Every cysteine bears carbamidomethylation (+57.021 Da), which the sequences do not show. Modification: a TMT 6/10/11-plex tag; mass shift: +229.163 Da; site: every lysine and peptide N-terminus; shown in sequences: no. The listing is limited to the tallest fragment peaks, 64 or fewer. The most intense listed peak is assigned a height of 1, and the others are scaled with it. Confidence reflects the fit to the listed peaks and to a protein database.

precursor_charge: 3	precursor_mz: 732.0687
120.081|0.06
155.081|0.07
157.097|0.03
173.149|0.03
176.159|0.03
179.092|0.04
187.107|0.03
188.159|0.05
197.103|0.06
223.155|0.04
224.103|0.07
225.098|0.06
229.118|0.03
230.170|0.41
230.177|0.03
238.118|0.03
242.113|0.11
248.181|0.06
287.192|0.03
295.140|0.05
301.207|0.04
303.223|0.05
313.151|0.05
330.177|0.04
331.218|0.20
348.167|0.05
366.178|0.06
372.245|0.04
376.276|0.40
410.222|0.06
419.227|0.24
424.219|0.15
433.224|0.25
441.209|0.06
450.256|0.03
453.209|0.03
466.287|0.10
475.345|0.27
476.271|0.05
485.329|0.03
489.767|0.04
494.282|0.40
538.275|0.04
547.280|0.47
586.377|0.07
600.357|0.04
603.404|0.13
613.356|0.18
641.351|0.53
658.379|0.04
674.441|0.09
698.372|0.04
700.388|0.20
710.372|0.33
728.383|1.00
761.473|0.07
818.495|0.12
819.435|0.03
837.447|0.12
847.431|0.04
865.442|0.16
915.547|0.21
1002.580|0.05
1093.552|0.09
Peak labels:
- y1+ +K, 376.276
- y2+ +V, 475.345
- y3+ +Q, 603.404
- y4+ +A, 674.441
- y5+ +S, 761.473
- y6+ +G, 818.495
- y7+ +P, 915.547
- y8+ +S, 1002.580
- b1+ +T, 331.218
- b2+ +Y, 494.282
- b3+ +F, 641.351
- b4+ +S, 728.383
- b5+ +H, 865.442
- b5++, 433.224
- b6++ +I, 489.767
- b7+ +D, 1093.552
- b7++, 547.280
- y3-NH3+, 586.377
- b2-H2O+, 476.271
- b4-H2O+, 710.372
- b5-H2O+, 847.431
- b5-H2O++, 424.219
- b7-H2O++, 538.275
- a1+, 303.223
- a2+, 466.287
- a3+, 613.356
- a4+, 700.388
- a5+, 837.447
- int. PG, 155.081
- int. VS, 187.107
- int. SH-CO, 197.103
- int. SPG-H2O, 224.103
- int. SH, 225.098
- int. ID, 229.118
- int. SPG, 242.113
- int. PGSA, 313.151
- int. HID, 366.178
- int. PGSAQ, 441.209
- int. SHID, 453.209
- imm F, 120.081
- whole tag, 230.170
Best candidate: TYFSHIDVSPGSAQVK
Match confidence: very strong, 99%
Formula: C94[13C]8H158N22[15N]2O29
Calculated mass: 2193.1836 Da
Precursor mass error: +0.3 ppm
Matched intensity: 87%
Cleavages seen: 15 of 15
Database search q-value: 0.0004
Order not fixed by the main ion series: none

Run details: Organism(s): Rattus norvegicus. Sample conditions: material: whole brain. Proteins were proteolysed with trypsin. Instrument = Orbitrap Fusion; fragmentation = HCD.